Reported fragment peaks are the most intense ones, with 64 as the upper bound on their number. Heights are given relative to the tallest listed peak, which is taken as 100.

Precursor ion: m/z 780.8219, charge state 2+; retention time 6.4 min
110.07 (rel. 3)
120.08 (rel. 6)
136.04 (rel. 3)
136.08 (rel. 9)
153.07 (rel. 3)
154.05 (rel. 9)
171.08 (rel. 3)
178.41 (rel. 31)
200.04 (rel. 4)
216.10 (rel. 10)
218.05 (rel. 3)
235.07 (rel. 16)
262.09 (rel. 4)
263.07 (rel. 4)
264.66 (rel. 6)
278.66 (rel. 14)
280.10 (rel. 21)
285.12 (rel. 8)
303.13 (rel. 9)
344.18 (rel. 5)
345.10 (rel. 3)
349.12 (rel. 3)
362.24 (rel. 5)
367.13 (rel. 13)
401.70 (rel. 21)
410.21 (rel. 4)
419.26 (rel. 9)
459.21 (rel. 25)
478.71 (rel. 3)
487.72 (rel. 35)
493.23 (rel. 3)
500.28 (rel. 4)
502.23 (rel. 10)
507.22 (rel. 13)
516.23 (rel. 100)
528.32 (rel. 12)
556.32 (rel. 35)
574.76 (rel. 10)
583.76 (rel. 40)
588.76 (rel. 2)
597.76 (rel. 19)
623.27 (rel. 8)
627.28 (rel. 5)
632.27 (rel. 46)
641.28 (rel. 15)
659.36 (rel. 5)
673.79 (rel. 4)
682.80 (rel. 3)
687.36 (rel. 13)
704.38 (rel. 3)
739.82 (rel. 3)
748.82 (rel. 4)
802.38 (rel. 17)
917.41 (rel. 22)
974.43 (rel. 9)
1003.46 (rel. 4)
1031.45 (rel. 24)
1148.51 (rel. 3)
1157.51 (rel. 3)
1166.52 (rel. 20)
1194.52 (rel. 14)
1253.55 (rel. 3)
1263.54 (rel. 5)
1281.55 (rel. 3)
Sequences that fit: {"(tmtpro)-GGHMDDGGYSM(ox)N": "99%"}
Share of listed intensity explained: 72% | Bonds covered: 10 of 11 | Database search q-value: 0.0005 | Observed mass: 1559.629 Da | Residues the ladder does not order: M11-N12
Ion assignments: b8^2+ at 516.23; b10-H2O^2+ at 632.27; b7^2+ at 487.72; b3 at 556.32; b6^2+ at 459.21; b8 at 1031.45; b6 at 917.41; y2 at 280.10; a9 at 1166.52; b9^2+ at 597.76; b5 at 802.38; int. SM(ox) at 235.07; b10^2+ at 641.28; b9 at 1194.52; b8-H2O^2+ at 507.22; b4 at 687.36; y3 at 367.13; a3 at 528.32; y2-CH4SO at 216.10; y3-CH4SO at 303.13; imm(Y) at 136.08; b2 at 419.26; b7 at 974.43; a4 at 659.36; b10-H2O at 1263.54; b1 at 362.24; y2-H2O at 262.09; y2-NH3 at 263.07; a8 at 1003.46; parent-CH4SO^2+ at 748.82; a10 at 1253.55; int. DDGG at 345.10; y3-H2O at 349.12; b7-H2O^2+ at 478.71; b10 at 1281.55; imm(H) at 110.07; b9-H2O^2+ at 588.76

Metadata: The sample under study is from Homo sapiens. Cells lysed in 8 M urea/EPPS, reduced (TCEP), alkylated (iodoacetamide), methanol-chloroform precipitated, trypsin digested, TMT labelled and fractionated; analysed on Orbitrap Fusion Lumos. The protease here was trypsin. How were the spectra acquired? On Orbitrap Fusion Lumos, using HCD.